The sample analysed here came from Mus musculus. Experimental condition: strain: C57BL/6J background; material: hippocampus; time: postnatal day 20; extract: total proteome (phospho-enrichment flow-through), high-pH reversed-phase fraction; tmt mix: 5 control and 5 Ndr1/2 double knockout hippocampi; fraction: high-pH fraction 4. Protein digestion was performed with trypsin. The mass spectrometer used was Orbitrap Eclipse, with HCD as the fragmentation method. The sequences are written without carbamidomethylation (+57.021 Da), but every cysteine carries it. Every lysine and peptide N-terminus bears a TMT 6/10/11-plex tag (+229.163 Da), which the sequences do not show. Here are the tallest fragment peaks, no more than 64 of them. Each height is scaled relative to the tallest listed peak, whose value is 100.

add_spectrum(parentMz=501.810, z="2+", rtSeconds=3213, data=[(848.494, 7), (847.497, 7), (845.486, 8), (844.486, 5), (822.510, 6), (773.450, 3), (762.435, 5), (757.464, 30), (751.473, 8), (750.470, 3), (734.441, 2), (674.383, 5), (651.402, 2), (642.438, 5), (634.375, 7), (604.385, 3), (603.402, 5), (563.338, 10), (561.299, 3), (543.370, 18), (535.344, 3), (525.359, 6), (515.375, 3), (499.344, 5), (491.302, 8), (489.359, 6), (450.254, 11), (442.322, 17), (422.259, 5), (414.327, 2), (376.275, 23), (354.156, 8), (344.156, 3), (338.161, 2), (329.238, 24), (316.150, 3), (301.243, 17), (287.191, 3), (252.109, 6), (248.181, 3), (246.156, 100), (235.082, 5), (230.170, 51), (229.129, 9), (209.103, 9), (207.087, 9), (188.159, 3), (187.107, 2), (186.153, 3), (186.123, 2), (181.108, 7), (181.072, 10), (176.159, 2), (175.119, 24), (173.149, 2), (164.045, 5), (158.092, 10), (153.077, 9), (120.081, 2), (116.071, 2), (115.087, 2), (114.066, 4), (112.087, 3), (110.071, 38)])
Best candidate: VLTVDAR
Probability correct: 50%
Could also be: VITVDAR, probability 50%
Mass alone cannot separate the I and L versions.
Matched peaks (best match): y1 +R at 175.12; y2 +A at 246.16; y5 +TVD at 561.30; y6 +L at 674.38; b1 +V at 329.24; b2 +L at 442.32; b3 +T at 543.37; b4 +V at 642.44; b5 +D at 757.46; y1-17 at 158.09; y2-17 at 229.13; y3-17 at 344.16; b3-18 at 525.36; a1 at 301.24; a2 at 414.33; a3 at 515.38; internal-TVD at 316.15; R-17 immonium at 112.09; whole tag at 230.17